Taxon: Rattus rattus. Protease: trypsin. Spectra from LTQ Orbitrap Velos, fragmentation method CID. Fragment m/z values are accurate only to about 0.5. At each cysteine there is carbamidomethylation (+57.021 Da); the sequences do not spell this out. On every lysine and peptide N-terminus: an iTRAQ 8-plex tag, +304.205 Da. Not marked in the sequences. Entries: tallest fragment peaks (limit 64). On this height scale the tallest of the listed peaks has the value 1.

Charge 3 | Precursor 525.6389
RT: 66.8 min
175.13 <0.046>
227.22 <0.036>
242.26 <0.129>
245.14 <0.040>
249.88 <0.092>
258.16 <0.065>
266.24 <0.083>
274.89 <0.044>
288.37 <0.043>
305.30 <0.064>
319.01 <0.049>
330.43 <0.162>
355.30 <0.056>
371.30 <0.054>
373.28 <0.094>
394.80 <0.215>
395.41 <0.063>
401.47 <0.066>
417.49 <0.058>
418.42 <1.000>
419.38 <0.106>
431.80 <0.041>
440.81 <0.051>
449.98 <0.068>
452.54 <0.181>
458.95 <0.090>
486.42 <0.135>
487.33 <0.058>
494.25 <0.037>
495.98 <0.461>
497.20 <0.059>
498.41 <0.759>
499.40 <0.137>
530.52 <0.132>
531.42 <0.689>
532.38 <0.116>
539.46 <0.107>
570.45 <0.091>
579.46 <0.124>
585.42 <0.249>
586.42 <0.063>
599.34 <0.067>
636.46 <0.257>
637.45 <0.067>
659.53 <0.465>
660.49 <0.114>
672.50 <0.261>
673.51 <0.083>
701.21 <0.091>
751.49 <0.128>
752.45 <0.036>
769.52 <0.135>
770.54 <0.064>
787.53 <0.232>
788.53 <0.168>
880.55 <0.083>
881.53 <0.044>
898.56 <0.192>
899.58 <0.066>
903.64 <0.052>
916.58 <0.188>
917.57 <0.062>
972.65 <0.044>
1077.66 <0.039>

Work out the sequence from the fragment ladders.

The precursor at m/z 525.6389 with charge 3+ has a neutral mass of 1573.895 Da.

y ladder, starting at 19.018 for water plus a proton, read from the C-terminus:
y1 175.13: +156.11 = R
y2 288.37: +113.24 = L/I
y3 401.47: +113.10 = L/I
y4 498.41: +96.94 = P
y5 585.42: +87.01 = S
y6 672.50: +87.08 = S
y7 787.53: +115.03 = D
y8 916.58: +129.05 = E
MH+ minus the last y ion: 658.32 = an unresolved gap

Series: b; read from: N-terminus; start: a proton (1.007):
b1 418.42: +417.41 = L/I with the terminal +304.21
b2 531.42: +113.00 = L/I
b3 659.53: +128.11 = Q
b5 903.64: +244.11 = tentatively D + E, or F + P, or L/I + M, or M(+15.99) + P, order unknown
b7 1077.66: +174.02 = a gap consistent with S + S

Spectrum assigned to LLQEDSSPLLR (calc. 1573.898 Da). The steps do not tell L from I, so the letters chosen there are not shown by the ladders.

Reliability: 99%
Identified fragments: 175.13 y1+, 249.88 y4++, 266.24 b2++, 288.37 y2+, 330.43 b3++, 401.47 y3+, 418.42 b1+, 419.38 b1+ 13C, 452.54 b5++, 458.95 y8++, 495.98 b6++, 498.41 y4+, 499.40 y4+ 13C, 530.52 b7-H2O++, 531.42 b2+, 532.38 b2+ 13C, 539.46 b7++, 570.45 y10-H2O++, 579.46 y10++, 585.42 y5+, 586.42 y5+ 13C, 659.53 b3+, 660.49 b3+ 13C, 672.50 y6+, 673.51 y6+ 13C, 701.21 b10++, 769.52 y7-H2O+, 787.53 y7+, 898.56 y8-H2O+, 899.58 y8-H2O+ 13C, 903.64 b5+, 916.58 y8+, 917.57 y8+ 13C, 972.65 b6-H2O+, 1077.66 b7+